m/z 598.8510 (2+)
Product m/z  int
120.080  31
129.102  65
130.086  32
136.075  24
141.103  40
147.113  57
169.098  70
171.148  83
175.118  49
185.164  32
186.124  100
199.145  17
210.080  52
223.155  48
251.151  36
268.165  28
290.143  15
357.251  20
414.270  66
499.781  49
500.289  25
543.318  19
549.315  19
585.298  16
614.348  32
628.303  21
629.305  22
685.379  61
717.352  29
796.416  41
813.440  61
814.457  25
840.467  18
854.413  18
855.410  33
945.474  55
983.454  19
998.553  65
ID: VVK(cam)QAAEGPLK, probability 90%
Mods: carbamidomethylation on K3 | Intensity explained: 49% | Bond coverage: 9 of 10 | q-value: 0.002 | Neutral mass: 1195.687 Da | Order not shown by the fragments: P9-L10
Annotation:
a2	171.148
y4	414.270
y9	998.553
y1-H2O	129.102
y7	685.379
y8	813.440
y1	147.113
y9^2	499.781
y8-NH3	796.416
y1-NH3	130.086
y6	614.348
internal GPL	268.165
y3	357.251
y10^2	549.315
y5	543.318
b8	840.467
b2	199.145

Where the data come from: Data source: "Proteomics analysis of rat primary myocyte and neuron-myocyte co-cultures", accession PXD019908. The specimen is from Rattus norvegicus. enzyme=trypsin. Instrument for these spectra: Q Exactive.